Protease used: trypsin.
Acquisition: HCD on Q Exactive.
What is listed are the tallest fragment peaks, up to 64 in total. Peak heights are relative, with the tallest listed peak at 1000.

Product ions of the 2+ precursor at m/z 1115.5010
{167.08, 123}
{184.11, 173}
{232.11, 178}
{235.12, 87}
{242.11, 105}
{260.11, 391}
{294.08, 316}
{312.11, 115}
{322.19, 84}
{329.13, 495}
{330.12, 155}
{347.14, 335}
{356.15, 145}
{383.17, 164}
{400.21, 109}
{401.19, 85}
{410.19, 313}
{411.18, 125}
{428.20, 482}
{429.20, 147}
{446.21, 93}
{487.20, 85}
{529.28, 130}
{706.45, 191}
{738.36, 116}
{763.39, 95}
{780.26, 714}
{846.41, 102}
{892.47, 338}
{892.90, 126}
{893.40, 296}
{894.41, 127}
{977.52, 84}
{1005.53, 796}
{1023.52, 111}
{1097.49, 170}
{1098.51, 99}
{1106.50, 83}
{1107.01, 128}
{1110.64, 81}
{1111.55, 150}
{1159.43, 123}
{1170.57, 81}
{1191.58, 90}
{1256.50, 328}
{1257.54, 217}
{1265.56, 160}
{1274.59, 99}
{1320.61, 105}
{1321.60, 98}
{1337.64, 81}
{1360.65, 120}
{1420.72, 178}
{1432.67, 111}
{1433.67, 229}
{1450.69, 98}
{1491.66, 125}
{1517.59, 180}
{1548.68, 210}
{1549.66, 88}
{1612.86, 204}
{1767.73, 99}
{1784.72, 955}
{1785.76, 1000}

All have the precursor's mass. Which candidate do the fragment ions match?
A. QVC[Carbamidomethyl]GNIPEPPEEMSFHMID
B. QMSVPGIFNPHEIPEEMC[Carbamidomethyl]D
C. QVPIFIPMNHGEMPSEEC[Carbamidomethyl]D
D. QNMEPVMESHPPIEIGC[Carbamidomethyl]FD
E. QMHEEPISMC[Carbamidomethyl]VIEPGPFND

Answer B: QMSVPGIFNPHEIPEEMC[Carbamidomethyl]D.

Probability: 0.85
Could also be: MQSVPGIFNPHEIPEEMC[Carbamidomethyl]D - 0.10
Ion assignments for the leading candidate: 232.11 a2; 260.11 b2; 294.08 y2; 329.13 b3-H2O; 347.14 b3; 356.15 int(PEE); 428.20 b4-H2O; 446.21 b4; 529.28 int(PGIFN); 780.26 y6; 892.90 y15++; 1106.50 precursor-H2O++; 1107.01 precursor-H2O++ M+1; 1159.43 y9; 1191.58 b11-NH3; 1256.50 y10; 1320.61 b12-NH3; 1337.64 b12; 1433.67 b13-NH3; 1517.59 y12; 1767.73 y15-NH3